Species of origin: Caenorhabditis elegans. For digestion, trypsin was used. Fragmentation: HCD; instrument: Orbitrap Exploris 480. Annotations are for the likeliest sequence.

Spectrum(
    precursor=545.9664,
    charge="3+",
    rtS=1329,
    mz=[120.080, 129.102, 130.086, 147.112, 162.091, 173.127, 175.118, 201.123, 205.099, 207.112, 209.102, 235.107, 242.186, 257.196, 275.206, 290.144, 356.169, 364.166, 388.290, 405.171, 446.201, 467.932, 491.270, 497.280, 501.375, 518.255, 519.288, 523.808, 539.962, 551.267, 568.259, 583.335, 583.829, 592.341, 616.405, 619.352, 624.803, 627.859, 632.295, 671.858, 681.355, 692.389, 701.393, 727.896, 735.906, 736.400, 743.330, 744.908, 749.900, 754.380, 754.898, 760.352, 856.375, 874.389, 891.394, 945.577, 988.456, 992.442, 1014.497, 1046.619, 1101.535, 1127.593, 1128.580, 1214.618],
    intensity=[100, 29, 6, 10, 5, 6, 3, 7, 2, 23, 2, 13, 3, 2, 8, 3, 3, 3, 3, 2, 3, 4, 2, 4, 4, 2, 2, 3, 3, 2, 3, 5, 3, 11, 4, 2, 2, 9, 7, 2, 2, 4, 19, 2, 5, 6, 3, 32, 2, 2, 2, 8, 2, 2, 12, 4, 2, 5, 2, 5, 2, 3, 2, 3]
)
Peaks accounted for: 147.112 -> y1 +K, 275.206 -> y2 +K, 388.290 -> y3 +I, 501.375 -> y4 +I, 616.405 -> y5 +D, 945.577 -> y8 +SNK, 1046.619 -> y9 +T, 523.808 -> y9 2+, 592.341 -> y10 2+ +H, 627.859 -> y11 2+ +A, 701.393 -> y12 2+ +F, 467.932 -> y12 3+, 744.908 -> y13 2+ +S, 235.107 -> b2 +FS, 568.259 -> b10 2+, 624.803 -> b11 2+ +I, 129.102 -> y1-H2O, 130.086 -> y1-NH3, 257.196 -> y2-H2O, 583.335 -> y10-H2O 2+, 583.829 -> y10-NH3 2+, 619.352 -> y11-NH3 2+, 692.389 -> y12-H2O 2+, 735.906 -> y13-H2O 2+, 364.166 -> b3-H2O, 207.112 -> a2, 539.962 -> precursor-H2O 3+, 209.102 -> AH internal, 242.186 -> IK internal, 356.169 -> FAH internal, 120.080 -> imm F
ID: FSFAHTSNKDIIKK
ID confidence: secure
Formula: C75H118N20O21; Calculated mass: 1634.8780 Da; Mass error: -0.4 ppm; Share of listed intensity explained: 75%; Bonds covered: 11 of 13; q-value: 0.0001; Protein match: Protein disulfide-isomerase (pdi-3, G5ED07); Location: 176-189; Organism: Caenorhabditis elegans